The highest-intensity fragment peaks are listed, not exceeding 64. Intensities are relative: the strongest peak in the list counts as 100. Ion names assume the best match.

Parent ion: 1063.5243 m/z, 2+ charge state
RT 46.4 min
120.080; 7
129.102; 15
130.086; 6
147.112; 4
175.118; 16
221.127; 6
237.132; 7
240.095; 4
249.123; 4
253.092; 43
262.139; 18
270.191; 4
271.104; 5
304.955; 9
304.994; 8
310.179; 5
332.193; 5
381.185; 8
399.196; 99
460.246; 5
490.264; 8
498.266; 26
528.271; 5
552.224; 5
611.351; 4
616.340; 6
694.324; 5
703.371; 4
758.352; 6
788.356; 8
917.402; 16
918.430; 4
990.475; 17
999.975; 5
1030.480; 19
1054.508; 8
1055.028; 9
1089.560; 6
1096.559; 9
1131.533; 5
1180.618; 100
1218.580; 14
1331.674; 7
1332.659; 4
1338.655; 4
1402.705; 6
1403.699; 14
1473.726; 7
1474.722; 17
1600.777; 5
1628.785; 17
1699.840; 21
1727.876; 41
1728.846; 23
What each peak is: y1-H2O = 129.102, y1-NH3 = 130.086, y1 = 147.112, internal VH = 237.132, internal HD = 253.092, y2 = 262.139, b2 = 270.191, y3-H2O = 381.185, y3 = 399.196, y4 = 498.266, b4 = 528.271, y5 = 611.351, b11++ = 694.324, b12++ = 758.352, b6 = 788.356, b7 = 917.402, b16++ = 990.475, b8 = 1030.480, p-H2O++ = 1054.508, p-NH3++ = 1055.028, y9 = 1096.559, b9 = 1131.533, b13 = 1628.785, b14 = 1727.876
Sequence: LREEMEEITQQQLVHDK (confident)
Mods: none
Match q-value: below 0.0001
Protein: Serine/threonine-protein kinase mTOR (Mtor, Q9JLN9)
Precursor neutral mass: 2125.034 Da
Stretches of unproven order: L1-R2, M5-E6
Likely also present: FTTSDVAAIETDKEGVQNAK (2+), giving b2 = 249.123, y3 = 332.193, y4 = 460.246, b5 = 552.224, y6 = 616.340, y12 = 1331.674, y13 = 1402.705

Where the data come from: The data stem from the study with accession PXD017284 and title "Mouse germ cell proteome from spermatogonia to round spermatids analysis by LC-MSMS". Species sampled: Mus musculus. Experimental condition: material: male germ cells; fraction: fraction 1. Digestion: trypsin. Instrument: Q Exactive HF, HCD.